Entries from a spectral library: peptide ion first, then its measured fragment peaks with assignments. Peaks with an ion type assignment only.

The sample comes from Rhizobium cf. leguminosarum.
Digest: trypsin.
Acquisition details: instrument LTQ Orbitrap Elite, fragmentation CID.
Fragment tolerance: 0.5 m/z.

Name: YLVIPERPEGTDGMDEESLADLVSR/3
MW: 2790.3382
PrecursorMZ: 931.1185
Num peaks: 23
276.87 4 b_2
375.98 8 b_3
376.94 2 b_3 isotope
489.09 4 b_4
589.14 6 y_5
590.09 3 y_5 isotope
660.19 10 y_6
661.11 2 y_6 isotope
773.28 4 y_7
774.35 2 y_7 isotope
860.25 6 y_8
901.82 2 b_16++
966.29 4 b_17++
989.35 3 y_9
1009.80 3 b_18++
1066.29 4 b_19++
1101.84 6 b_20++
1118.47 4 y_10
1152.29 100 y_21++
1208.88 28 y_22++
1258.40 19 y_23++
1421.53 3 y_13
1422.45 3 y_13 isotope
Reliability: 0.99

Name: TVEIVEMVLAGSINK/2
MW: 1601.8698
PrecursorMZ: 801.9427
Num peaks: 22
260.98 17 y_2
374.08 21 y_3
443.04 28 b_4
461.11 37 y_4
518.15 90 y_5
589.18 93 y_6
702.30 34 y_7
783.34 42 y_8-H2O
784.29 63 b_7-H2O or y_8-NH3
792.80 36 parent-H2O++
883.34 38 b_8-H2O
901.30 41 b_8
932.37 20 y_9
996.33 36 b_9-H2O
1014.45 45 b_9
1061.54 23 y_10
1067.55 21 b_10-H2O
1085.47 100 b_10
1142.47 57 b_11
1160.54 22 y_11
1324.64 20 b_13-H2O
1456.67 23 b_14
Reliability: 0.99

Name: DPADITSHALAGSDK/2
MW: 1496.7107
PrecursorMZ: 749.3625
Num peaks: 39
283.91 4 b_3
399.00 8 b_4
406.02 6 y_4
477.10 6 y_5
478.09 1 y_5 isotope
484.11 3 a_5
512.10 5 b_5
513.29 1 b_5 isotope
550.23 4 y_11++
590.20 3 y_6
607.69 5 y_12++
613.13 4 b_6
661.27 6 y_7
662.27 1 y_7 isotope
691.76 100 y_14++
740.26 11 parent-H2O++
798.36 7 y_8
799.27 3 y_8 isotope
837.21 3 b_8
838.26 1 b_8 isotope
885.37 11 y_9
886.43 7 y_9 isotope
908.35 4 b_9
909.21 1 b_9 isotope
986.39 19 y_10
987.38 9 y_10 isotope
1021.44 7 b_10
1022.46 3 b_10 isotope
1092.47 6 b_11
1093.52 3 b_11 isotope
1099.54 8 y_11
1100.53 5 y_11 isotope
1149.45 1 b_12
1214.58 7 y_12
1215.57 4 y_12 isotope
1236.54 2 b_13
1237.55 2 b_13 isotope
1351.54 4 b_14
1352.62 3 b_14 isotope
Reliability: 0.99

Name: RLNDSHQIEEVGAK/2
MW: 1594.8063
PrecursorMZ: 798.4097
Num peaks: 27
274.98 14 y_3
374.09 15 y_4
482.10 17 b_4-NH3
486.18 18 y_5-NH3
499.15 72 b_4
500.16 18 b_4 isotope
503.08 22 y_5
611.69 93 b_10++
614.20 27 y_6-H2O
632.18 13 y_6
661.21 33 b_11++
689.68 100 b_12++
723.18 11 b_6
725.26 34 b_13++
745.29 14 y_7
789.34 34 parent-H2O++
851.23 29 b_7
852.30 11 b_7 isotope
964.38 25 b_8
1093.39 30 b_9
1094.43 12 b_9 isotope
1097.52 83 y_10
1098.40 27 y_10 isotope
1222.50 35 b_10
1223.40 18 b_10 isotope
1321.57 41 b_11
1322.59 27 b_11 isotope
Reliability: 0.99

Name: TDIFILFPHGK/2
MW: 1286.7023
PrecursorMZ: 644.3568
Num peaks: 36
203.93 6 y_2
216.81 11 b_2
329.98 24 b_3
341.02 12 y_3
420.02 12 y_4-H2O
438.07 57 y_4
439.10 12 y_4 isotope
449.02 10 a_4
459.05 6 b_4-H2O
477.04 31 b_4
477.97 7 b_4 isotope
479.65 14 y_8++
536.17 34 y_9++
562.17 22 a_5 or b_10-H2O++
572.17 14 b_5-H2O
585.16 94 y_5
586.03 25 y_5 isotope
590.16 39 b_5
591.18 12 b_5 isotope
635.15 28 parent-H2O++
685.27 13 b_6-H2O
698.20 100 y_6
699.21 38 y_6 isotope
703.20 27 b_6
704.18 13 b_6 isotope
811.30 60 y_7
812.28 29 y_7 isotope
822.28 5 a_7
832.36 10 b_7-H2O
850.30 15 b_7
851.29 6 b_7 isotope
958.37 59 y_8
959.36 30 y_8 isotope
1071.47 7 y_9
1084.32 12 b_9
1085.47 5 b_9 isotope
Reliability: 0.99

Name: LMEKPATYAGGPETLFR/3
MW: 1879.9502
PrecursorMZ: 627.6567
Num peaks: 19
438.66 29 y_8++
503.16 44 b_9++
536.19 18 y_4
560.18 48 b_11++
599.28 12 b_5
665.22 15 y_5
762.35 74 y_6
763.30 21 y_6 isotope
771.34 13 b_7
819.16 95 y_15++
876.36 100 y_8
877.36 52 y_8 isotope
934.37 27 b_8
935.38 13 b_8 isotope
947.40 20 y_9
1005.52 16 b_9
1062.41 16 b_10
1119.46 19 b_11
1120.44 11 b_11 isotope
Reliability: 0.99